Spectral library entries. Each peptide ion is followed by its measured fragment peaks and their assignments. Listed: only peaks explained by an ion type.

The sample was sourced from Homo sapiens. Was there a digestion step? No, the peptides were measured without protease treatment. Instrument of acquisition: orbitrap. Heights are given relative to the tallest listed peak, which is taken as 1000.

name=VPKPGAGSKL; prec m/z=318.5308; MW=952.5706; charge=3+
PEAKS
(132.102,129) <y1>
(169.134,76) <a2>
(197.129,88) <b2>
(260.198,56) <y2>
(404.252,56) <y4>
(475.289,49) <y5>
(532.311,93) <y6>
(611.356,68) <y7-H2O>
(629.363,1000) <y7>
(757.462,48) <y8>
$$$$
Match confidence: very strong

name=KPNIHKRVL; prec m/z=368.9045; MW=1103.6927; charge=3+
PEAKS
(132.102,136) <y1>
(325.187,55) <internal-PNI>
(383.259,57) <y6^2>
(387.272,124) <y3>
(422.265,67) <internal-HKR>
(431.769,73) <y7-NH3^2>
(515.368,454) <y4>
(652.427,1000) <y5>
(746.445,77) <internal-PNIHKR>
(765.512,244) <y6>
(862.524,46) <y7-NH3>
(879.554,629) <y7>
(959.590,76) <y8-NH3>
(976.608,685) <y8>
$$$$
Match confidence: very strong

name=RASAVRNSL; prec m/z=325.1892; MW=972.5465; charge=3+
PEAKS
(132.102,429) <y1>
(297.169,68) <b3-H2O>
(315.179,169) <b3>
(358.221,211) <a4>
(386.216,265) <b4>
(457.292,55) <a5>
(485.286,102) <b5>
(489.279,141) <y4>
(588.352,56) <y5>
(641.384,370) <b6>
(727.433,200) <a7>
(755.428,339) <b7>
(814.469,1000) <a8>
(842.466,94) <b8>
$$$$
Match confidence: very strong

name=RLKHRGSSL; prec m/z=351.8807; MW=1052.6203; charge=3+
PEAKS
(132.102,173) <y1>
(201.124,20) <y2-H2O>
(219.134,50) <y2>
(242.198,38) <a2>
(270.193,38) <b2>
(366.227,22) <b6-NH3^2>
(398.289,51) <b3>
(517.337,64) <b4-H2O>
(519.290,34) <y5>
(638.337,31) <y6-H2O>
(656.349,59) <y6>
(691.451,43) <b5>
(748.473,42) <b6>
(894.540,1000) <a8>
(904.524,447) <b8-H2O>
(922.534,194) <b8>
$$$$
Match confidence: very strong